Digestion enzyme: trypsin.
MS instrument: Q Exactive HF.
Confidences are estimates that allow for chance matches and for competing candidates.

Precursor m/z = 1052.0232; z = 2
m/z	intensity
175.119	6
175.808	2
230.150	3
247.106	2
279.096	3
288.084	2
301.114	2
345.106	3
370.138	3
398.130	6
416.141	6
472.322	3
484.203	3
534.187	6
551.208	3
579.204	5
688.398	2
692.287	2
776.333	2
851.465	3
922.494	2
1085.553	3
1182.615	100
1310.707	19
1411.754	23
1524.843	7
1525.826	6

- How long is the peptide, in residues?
  19 residues in total.

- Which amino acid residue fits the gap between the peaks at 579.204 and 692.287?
  Spacing 113.083 -> leucine or isoleucine (L/I), residue mass 113.084.

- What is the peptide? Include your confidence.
  AGGDDYLTKPYAYSELLAR - confident

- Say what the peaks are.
  175.12 (y1), 472.32 (y4), 688.40 (y6), 851.47 (y7), 922.49 (y8), 1085.55 (y9), 1182.62 (y10), 1310.71 (y11), 1411.75 (y12), 1524.84 (y13), 301.11 (b4), 416.14 (b5), 579.20 (b6), 692.29 (b7), 398.13 (b5-H2O), 551.21 (a6), 230.15 (TK internal), 279.10 (DY internal), 288.08 (GDD internal), 345.11 (GGDD internal)

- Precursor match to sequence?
  The calculated m/z equals 1052.0233; accordingly, the error equals -0.1 ppm.

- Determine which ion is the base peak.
  You are looking at y10 at m/z 1182.615, which corresponds to the last 10 residues (PYAYSELLAR), charge 1+.

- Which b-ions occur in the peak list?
  b4, b5, b6 and b7.